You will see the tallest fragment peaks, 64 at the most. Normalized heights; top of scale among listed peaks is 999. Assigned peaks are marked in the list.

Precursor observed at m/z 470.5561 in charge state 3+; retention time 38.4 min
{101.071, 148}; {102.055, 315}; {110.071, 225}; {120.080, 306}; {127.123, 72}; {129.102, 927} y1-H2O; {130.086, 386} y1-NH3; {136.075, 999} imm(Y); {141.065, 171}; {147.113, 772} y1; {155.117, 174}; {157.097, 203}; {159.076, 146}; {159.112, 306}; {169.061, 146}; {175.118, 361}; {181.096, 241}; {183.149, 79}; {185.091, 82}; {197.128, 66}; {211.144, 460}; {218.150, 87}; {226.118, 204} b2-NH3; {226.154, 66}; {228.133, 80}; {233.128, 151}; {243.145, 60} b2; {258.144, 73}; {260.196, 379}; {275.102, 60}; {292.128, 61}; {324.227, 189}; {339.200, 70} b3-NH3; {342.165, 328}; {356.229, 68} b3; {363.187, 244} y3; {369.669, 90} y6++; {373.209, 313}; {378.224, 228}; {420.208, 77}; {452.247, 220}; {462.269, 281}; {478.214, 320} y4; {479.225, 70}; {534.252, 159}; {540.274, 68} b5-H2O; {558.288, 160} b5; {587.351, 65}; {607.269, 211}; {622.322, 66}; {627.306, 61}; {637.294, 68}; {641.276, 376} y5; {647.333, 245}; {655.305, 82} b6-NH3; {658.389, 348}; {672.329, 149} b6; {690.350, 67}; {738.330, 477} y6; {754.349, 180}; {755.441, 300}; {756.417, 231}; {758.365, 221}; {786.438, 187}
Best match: KNIDSNPYDTDK [almost certain]
Elemental formula: C59H92N16O24
Error: -0.4 ppm
Neutral mass: 1408.646 Da
Order taken from the database: K1-N2, D4-S5, T10-D11

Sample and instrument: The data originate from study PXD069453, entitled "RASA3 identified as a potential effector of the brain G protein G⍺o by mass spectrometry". The sample originates from Mus musculus. Enzymatic digestion was performed using trypsin. MS/MS acquired on Q Exactive Plus.